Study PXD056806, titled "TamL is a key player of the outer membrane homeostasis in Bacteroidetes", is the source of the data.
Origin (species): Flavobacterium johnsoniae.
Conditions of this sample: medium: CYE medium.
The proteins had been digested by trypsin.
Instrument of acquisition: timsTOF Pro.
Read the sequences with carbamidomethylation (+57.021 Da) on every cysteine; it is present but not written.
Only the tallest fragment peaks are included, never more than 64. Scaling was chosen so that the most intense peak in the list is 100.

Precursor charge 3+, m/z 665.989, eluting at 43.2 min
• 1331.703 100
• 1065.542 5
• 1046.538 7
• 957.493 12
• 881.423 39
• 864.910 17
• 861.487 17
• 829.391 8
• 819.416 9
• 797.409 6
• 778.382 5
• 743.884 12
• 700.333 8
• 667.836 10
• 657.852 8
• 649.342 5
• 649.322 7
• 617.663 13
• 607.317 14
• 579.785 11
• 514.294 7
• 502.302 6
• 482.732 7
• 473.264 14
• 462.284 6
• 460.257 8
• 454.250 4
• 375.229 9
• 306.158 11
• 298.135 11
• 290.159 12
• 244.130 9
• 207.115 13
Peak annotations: 460.26: y4 | 607.32: y5 | 1065.54: y10 | 743.88: y15++ | 881.42: y18++ | 778.38: y7-NH3 | 829.39: y17-NH3++ | 207.12: a2
Top hit: SFSTSGGVAHNVGTSFSTPR
Probability correct: 90%
Other possibilities: none found
Chemical formula: C85H130N26O30 | Cleavages seen: 5 of 19 | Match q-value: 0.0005 | Species: Flavobacterium johnsoniae | Measured neutral mass: 1994.945 Da | Residues whose order the peaks leave open: S1-F2, S3-S5, G6-H10, N11-S15, S17-R20